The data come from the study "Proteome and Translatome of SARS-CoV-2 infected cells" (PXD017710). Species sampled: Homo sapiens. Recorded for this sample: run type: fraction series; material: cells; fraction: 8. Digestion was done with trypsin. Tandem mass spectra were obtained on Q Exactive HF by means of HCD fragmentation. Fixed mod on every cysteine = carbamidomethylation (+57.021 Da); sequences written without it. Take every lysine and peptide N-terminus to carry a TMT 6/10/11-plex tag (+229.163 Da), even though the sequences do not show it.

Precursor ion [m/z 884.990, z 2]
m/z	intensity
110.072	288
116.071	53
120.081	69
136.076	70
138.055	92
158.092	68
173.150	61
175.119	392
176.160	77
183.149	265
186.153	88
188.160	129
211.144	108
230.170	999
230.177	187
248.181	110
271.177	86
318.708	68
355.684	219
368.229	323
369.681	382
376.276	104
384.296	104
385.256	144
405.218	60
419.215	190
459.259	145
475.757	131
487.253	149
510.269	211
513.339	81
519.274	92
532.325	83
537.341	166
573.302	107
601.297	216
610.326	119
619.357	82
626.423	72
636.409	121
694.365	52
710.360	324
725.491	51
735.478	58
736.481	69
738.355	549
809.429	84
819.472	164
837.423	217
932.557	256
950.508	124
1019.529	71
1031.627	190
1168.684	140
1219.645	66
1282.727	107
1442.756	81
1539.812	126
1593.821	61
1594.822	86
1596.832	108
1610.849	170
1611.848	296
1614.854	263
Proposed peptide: PCNHVLSLSFPIR
Estimated probability: 99%
Elemental formula: C77[13C]4H130N21[15N]O20S; Calculated monoisotopic mass: 1767.9657 Da; Backbone bonds with an ion: 11 of 12; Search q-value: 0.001
Ions assigned: {"y1": 175.119, "y3": 385.256, "y4": 532.325, "y5": 619.357, "y7": 819.472, "y8": 932.557, "y9": 1031.627, "y10": 1168.684, "y11": 1282.727, "y12": 1442.756, "b2": 487.253, "b3": 601.297, "b4": 738.355, "b5": 837.423, "b6": 950.508, "b6++": 475.757, "b7++": 519.274, "y1-NH3": 158.092, "y2-NH3": 271.177, "y3-NH3": 368.229, "b7-H2O": 1019.529, "b7-H2O++": 510.269, "b9-H2O": 1219.645, "b9-H2O++": 610.326, "a2": 459.259, "a3": 573.302, "a4": 710.360, "a5": 809.429, "int. PI-CO": 183.149, "int. PI": 211.144, "H immonium": 110.072, "F immonium": 120.081, "cleaved tag": 230.170}